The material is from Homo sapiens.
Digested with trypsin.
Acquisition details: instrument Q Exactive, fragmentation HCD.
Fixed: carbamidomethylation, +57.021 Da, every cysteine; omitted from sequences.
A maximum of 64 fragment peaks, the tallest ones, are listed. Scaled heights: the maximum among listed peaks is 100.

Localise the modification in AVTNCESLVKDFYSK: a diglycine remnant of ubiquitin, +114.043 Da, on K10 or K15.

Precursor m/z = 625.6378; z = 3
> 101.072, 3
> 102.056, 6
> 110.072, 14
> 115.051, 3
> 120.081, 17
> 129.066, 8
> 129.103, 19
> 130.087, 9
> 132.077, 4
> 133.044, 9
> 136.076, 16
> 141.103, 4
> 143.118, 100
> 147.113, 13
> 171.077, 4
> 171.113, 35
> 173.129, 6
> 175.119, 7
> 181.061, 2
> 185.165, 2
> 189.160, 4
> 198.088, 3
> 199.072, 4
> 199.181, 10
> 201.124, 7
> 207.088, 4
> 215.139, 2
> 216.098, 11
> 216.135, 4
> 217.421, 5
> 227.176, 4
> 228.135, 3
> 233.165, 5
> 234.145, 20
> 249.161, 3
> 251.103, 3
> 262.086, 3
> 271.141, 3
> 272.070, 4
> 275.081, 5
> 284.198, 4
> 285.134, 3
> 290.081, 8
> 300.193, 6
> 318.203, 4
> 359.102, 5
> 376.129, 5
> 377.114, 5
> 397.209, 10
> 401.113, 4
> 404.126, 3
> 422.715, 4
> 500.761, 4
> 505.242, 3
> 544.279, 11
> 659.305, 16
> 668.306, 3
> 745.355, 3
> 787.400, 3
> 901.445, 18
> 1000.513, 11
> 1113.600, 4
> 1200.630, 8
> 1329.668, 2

The modification sits at K10, so the peptide is AVTNCESLVK(gg)DFYSK. On the basis of y1 at 147.113, y2 at 234.145 and y5 at 659.305, the site that fits is K10, not K15.

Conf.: 99%
Peak labels:
143.12	a2
171.11	b2
234.15	y2
129.10	y1-H2O
901.45	y6
120.08	imm. F
136.08	imm. Y
659.31	y5
147.11	y1
216.10	int(TN)
1000.51	y7
544.28	y4
397.21	y3
133.04	imm. C(cam)
130.09	y1-NH3
290.08	int(CE)
1200.63	y9
201.12	int(VT)
300.19	int(SLV)
102.06	imm. E
173.13	int(VT-CO)
376.13	int(TNC)
275.08	int(NC)
377.11	int(CES)
359.10	int(CES-H2O)
272.07	int(CE-H2O)
500.76	y7++
216.14	y2-H2O
1113.60	y8
198.09	int(TN-H2O)
404.13	int(NCE)
745.36	y11++
505.24	int(K(gg)DF)
262.09	int(CE-CO)
668.31	int(K(gg)DFY)
251.10	int(YS)
1329.67	y10